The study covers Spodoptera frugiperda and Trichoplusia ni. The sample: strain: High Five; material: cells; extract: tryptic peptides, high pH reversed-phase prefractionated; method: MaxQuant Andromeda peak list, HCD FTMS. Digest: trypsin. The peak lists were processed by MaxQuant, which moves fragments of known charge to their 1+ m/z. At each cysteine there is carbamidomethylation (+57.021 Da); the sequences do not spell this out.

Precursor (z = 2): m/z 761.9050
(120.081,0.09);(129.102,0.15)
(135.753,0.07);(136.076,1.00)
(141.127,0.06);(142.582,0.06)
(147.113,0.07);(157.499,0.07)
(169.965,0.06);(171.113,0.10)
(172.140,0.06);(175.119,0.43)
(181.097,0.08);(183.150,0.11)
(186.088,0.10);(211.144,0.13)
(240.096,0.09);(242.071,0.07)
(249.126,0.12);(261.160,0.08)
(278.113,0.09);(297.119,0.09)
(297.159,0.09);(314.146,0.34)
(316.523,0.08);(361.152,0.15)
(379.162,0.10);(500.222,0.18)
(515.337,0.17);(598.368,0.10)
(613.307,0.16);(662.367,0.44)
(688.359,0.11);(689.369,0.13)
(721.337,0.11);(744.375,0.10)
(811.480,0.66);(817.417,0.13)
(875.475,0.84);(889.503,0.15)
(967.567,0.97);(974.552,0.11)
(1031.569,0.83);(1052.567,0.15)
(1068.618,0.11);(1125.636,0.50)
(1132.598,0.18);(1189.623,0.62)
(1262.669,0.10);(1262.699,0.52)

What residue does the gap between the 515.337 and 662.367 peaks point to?
Gap of 147.030 observed, consistent with residue mass 147.035 for methionine (M) with oxidation.

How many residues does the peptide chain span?
The peptide has 14 residues.

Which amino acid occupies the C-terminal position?
R, arginine.

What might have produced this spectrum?
LGYGTGVNVM[Oxidation]QLVR, 0.99

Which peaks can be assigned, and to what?
136.076 is immonium Y, 967.567 is y9-CH4SO, 875.475 is y7, 1031.569 is y9, 811.480 is y7-CH4SO, 1189.623 is y11, 1125.636 is y11-CH4SO, 662.367 is y5, 175.119 is y1, 1132.598 is y10, 515.337 is y4, 361.152 is int NVM[Oxidation], 974.552 is y8, 1068.618 is y10-CH4SO, 171.113 is b2, 379.162 is int GYGT, 598.368 is y5-CH4SO, 744.375 is b8-H2O, 278.113 is int GYG

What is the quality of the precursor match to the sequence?
The m/z should be 761.9060 in theory, so the error is -1.2 ppm.

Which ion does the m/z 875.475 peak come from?
The m/z 875.475 peak is y7, meaning the last 7 residues (NVMQLVR), charge 1+.